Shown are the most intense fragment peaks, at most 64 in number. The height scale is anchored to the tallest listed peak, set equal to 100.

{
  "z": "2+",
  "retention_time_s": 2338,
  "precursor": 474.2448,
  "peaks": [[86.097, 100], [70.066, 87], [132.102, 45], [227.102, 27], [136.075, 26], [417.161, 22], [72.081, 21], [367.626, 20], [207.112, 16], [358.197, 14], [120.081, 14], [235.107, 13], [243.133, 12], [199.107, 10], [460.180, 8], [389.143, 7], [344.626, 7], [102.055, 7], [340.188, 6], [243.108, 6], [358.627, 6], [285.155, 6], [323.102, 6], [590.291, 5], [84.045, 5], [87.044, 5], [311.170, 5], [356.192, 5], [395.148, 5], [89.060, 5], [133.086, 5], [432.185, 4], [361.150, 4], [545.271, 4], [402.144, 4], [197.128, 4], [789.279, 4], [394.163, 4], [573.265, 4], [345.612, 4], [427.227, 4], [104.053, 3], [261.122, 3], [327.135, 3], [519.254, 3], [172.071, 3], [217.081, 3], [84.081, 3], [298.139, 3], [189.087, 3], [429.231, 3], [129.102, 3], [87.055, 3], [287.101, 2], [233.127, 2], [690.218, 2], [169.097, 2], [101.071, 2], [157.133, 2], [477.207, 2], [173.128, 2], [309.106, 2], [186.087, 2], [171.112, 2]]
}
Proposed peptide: YAIGNAPEL
Match confidence: 95%
Mods: none
Molecular formula: C43H66N10O14
Theoretical neutral mass: 946.4760 Da
Precursor mass error: -1.0 ppm
Protein match: Ubiquitin carboxyl-terminal hydrolase BAP1 (BAP1, Q92560)
Residues: 129-137
Measured neutral mass: 946.475 Da
Labelled peaks:
70.07  Imm-P
84.05  Imm-E-H2O
86.10  Imm-L/I
87.06  Imm-N
102.06  Imm-E
132.10  y1+
136.08  Imm-Y
169.10  int(AP)
171.11  int(IG)
172.07  int(GN)
186.09  int(NA)
199.11  int(PE-CO)
207.11  a2+
227.10  int(PE)
235.11  b2+
243.11  int(GNA)
243.13  y2-H2O+
285.16  int(IGN)
298.14  int(APE)
340.19  y3-H2O+
356.19  int(AIGN)
358.20  y3+
429.23  y4+
519.25  b5+
573.27  b6-NH3+
590.29  b6+

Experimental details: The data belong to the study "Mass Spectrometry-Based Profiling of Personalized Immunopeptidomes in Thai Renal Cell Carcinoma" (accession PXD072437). The sample under study is from Homo sapiens. Sample conditions: material: kidney tumour tissue; clinical group: renal cell carcinoma; extract: HLA class I immunopeptides (W6/32 immunoprecipitation); fraction: 3. The samples were not digested with a protease. Run on Q Exactive HF.